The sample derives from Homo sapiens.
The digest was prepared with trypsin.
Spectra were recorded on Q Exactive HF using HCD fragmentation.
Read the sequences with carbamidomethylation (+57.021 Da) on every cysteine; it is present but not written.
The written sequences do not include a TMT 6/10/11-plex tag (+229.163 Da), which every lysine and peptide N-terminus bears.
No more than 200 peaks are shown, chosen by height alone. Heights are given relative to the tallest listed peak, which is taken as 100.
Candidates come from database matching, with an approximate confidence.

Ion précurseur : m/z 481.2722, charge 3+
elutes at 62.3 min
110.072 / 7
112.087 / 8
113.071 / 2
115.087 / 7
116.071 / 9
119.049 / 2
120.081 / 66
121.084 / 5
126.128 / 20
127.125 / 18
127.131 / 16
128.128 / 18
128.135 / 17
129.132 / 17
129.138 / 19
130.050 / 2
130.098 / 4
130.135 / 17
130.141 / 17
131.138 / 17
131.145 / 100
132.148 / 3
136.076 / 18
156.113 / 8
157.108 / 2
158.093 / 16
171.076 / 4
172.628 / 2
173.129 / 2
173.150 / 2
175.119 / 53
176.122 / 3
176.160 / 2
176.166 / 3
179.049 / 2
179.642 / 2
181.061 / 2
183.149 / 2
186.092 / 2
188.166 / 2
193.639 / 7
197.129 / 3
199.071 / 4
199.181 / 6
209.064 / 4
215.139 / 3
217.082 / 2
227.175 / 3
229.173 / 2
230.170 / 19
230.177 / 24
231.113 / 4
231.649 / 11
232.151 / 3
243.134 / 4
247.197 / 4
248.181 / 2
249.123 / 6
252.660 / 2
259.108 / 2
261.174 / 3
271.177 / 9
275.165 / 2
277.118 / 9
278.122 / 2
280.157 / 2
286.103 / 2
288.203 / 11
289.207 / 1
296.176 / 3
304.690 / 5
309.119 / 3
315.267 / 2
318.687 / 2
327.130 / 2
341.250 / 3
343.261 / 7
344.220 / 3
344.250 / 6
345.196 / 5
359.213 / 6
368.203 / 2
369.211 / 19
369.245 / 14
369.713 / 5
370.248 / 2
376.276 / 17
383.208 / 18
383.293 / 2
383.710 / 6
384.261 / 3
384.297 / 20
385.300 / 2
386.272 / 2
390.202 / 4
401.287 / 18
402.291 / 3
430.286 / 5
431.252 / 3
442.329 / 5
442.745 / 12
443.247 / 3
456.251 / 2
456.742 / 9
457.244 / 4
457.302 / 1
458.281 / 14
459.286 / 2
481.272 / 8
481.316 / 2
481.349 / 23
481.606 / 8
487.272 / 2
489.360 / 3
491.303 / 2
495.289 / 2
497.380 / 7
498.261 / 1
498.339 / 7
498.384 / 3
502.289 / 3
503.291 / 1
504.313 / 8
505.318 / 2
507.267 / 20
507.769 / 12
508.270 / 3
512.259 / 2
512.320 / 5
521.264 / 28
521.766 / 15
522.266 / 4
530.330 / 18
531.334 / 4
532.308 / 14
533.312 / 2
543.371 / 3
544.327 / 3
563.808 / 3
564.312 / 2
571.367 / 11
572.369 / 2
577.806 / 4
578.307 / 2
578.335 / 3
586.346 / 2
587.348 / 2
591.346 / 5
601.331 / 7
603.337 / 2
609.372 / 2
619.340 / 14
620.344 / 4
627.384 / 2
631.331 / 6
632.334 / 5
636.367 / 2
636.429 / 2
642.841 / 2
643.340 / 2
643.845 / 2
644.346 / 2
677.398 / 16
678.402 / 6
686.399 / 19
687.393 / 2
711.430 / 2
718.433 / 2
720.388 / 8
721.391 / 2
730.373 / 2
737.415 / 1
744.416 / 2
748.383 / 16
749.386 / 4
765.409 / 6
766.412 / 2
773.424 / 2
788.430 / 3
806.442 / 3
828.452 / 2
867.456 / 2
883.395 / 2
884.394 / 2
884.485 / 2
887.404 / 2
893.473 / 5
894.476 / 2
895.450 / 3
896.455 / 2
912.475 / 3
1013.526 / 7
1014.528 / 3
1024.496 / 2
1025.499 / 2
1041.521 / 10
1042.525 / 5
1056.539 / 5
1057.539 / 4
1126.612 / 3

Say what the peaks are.
175.12,y1 +R
288.20,y2 +L
401.29,y3 +L
530.33,y4 +E
677.40,y5 +F
806.44,y6 +E
893.47,y7 +S
1056.54,y8 +Y
386.27,b1 +R
193.64,b1(2+)
636.37,b3 +YS
318.69,b3(2+)
765.41,b4 +E
383.21,b4(2+)
912.48,b5 +F
456.74,b5(2+)
1041.52,b6 +E
521.26,b6(2+)
577.81,b7(2+) +L
157.11,y1-H2O
158.09,y1-NH3
271.18,y2-NH3
384.26,y3-NH3
512.32,y4-H2O
788.43,y6-H2O
532.31,b2-NH3
619.34,b3-NH3
748.38,b4-NH3
895.45,b5-NH3
1024.50,b6-NH3
512.26,b6-H2O(2+)
737.42,a4
884.49,a5
1013.53,a6
481.27,prec(3+)
199.07,SE-H2O internal
199.18,LL-CO internal
215.14,EL-CO internal
217.08,SE internal
227.18,LL internal
243.13,EL internal
249.12,EF-CO internal
259.11,EF-H2O internal
277.12,EF internal
390.20,FEL internal
112.09,imm(R-NH3)
120.08,imm(F)
136.08,imm(Y)
230.17,cleaved tag
126.13,tag reporter
127.13,tag reporter
127.13,tag reporter
128.13,tag reporter
128.14,tag reporter
129.13,tag reporter
129.14,tag reporter
130.14,tag reporter
130.14,tag reporter
131.14,tag reporter
131.15,tag reporter
121.08,imm(F) M+1
132.15,tag reporter M+1
176.12,y1 M+1
278.12,EF internal M+1
289.21,y2 M+1
383.71,b4(2+) M+1
402.29,y3 M+1
457.24,b5(2+) M+1
481.61,prec(3+) M+1
521.77,b6(2+) M+1
522.27,b6(2+) M+2
531.33,y4 M+1
533.31,b2-NH3 M+1
578.31,b7(2+) M+1
620.34,b3-NH3 M+1
678.40,y5 M+1
749.39,b4-NH3 M+1
766.41,b4 M+1
894.48,y7 M+1
896.46,b5-NH3 M+1
1014.53,a6 M+1
1025.50,b6-NH3 M+1
1042.53,b6 M+1
1057.54,y8 M+1

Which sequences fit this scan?
RYSEFELLR (confidence 99%)